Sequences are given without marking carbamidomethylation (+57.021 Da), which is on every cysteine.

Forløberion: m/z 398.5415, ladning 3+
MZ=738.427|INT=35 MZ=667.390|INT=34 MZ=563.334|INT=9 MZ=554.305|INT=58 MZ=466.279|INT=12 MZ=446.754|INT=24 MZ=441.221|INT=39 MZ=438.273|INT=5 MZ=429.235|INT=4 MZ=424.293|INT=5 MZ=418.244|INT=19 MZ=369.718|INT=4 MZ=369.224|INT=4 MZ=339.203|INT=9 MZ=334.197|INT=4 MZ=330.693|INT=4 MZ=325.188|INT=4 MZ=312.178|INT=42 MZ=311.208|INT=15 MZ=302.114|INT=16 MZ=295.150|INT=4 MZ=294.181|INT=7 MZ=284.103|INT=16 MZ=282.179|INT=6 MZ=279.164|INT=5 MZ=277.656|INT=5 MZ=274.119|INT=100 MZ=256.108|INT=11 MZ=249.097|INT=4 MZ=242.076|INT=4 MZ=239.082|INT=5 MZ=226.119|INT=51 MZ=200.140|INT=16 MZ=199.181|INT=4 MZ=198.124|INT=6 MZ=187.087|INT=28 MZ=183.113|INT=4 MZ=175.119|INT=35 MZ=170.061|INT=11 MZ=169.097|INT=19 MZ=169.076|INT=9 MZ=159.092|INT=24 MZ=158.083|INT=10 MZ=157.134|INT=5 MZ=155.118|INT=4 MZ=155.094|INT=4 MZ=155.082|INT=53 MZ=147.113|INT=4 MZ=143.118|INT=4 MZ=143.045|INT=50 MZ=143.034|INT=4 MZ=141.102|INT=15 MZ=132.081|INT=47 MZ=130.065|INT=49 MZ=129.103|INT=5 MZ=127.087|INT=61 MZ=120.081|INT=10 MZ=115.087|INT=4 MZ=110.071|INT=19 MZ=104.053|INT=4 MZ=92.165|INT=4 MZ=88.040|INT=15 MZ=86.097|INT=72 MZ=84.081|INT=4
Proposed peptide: DWGPALLEHR (confident, 99%)
Modifications: none
Formula: C54H80N16O15
Calculated monoisotopic mass: 1192.5989 Da
Bonds covered: 8 of 9
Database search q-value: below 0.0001
Source protein: Sodium- and chloride-dependent glycine transporter 1 (Slc6a9, P28571)
Position in protein: 639-648
Protein's organism: Mus musculus
Identified fragments: a2 = 274.119 | immonium L/I = 86.097 | int GP-CO = 127.087 | y4 = 554.305 | int GP = 155.082 | int GPA = 226.119 | y2 = 312.178 | y3 = 441.221 | y6 = 738.427 | y1 = 175.119 | y5 = 667.390 | immonium W = 159.092 | y8(2+) = 446.754 | y7(2+) = 418.244 | int PA = 169.097 | immonium H = 110.071 | b2 = 302.114 | b2-H2O = 284.103 | int PA-CO = 141.102 | a1 = 88.040 | int GPAL = 339.203 | int PAL = 282.179 | y4(2+) = 277.656 | y7(3+) = 279.164 | y2-NH3 = 295.150 | y5(2+) = 334.197 | y6(2+) = 369.718
Likely interfering peptide: NLPLPPPPPPR, charge 3, m/z 398.91; its peaks: b3 = 325.188 | y3 = 369.224 | b4 = 438.273 | y4 = 466.279 | y5 = 563.334

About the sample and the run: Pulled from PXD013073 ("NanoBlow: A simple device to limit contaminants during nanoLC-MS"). The sample is from Mus musculus. Recorded for this sample: material: brain tryptic digest; dose: 100 ng peptide injected. For digestion, trypsin was used. Instrument: Q Exactive, HCD.